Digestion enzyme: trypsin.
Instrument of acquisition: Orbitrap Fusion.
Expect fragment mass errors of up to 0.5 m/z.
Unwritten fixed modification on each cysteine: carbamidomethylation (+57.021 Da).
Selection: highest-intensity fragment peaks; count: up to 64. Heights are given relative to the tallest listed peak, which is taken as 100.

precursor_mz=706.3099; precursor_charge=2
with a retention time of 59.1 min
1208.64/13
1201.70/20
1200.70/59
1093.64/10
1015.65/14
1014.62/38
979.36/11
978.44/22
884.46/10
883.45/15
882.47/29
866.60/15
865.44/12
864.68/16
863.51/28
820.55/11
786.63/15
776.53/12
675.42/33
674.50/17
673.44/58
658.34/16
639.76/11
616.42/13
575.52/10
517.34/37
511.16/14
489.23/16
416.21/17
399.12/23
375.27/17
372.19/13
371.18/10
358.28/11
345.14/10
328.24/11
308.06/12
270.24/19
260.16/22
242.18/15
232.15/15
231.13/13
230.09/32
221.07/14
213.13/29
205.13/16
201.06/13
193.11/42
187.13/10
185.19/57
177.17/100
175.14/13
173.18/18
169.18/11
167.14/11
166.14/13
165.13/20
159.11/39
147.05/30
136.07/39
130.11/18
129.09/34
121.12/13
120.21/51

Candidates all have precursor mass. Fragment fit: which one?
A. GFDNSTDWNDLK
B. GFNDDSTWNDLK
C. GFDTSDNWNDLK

Option B, GFNDDSTWNDLK. How many b and y ions match? 7 for A, 10 for B and 6 for C.

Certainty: 0.99
Matched peaks: 177.17 (a2), 120.21 (imm. F), 159.11 (imm. W), 129.09 (y1-18), 675.42 (y5), 147.05 (y1), 863.51 (y7), 978.44 (y8), 260.16 (y2), 375.27 (y3), 416.21 (b4-18), 489.23 (y4), 658.34 (y5-17), 205.13 (b2), 864.68 (y7 iso1), 242.18 (y2-18), 776.53 (y6), 979.36 (y8 iso1), 358.28 (y3-17), 187.13 (b2-18), 1093.64 (y9)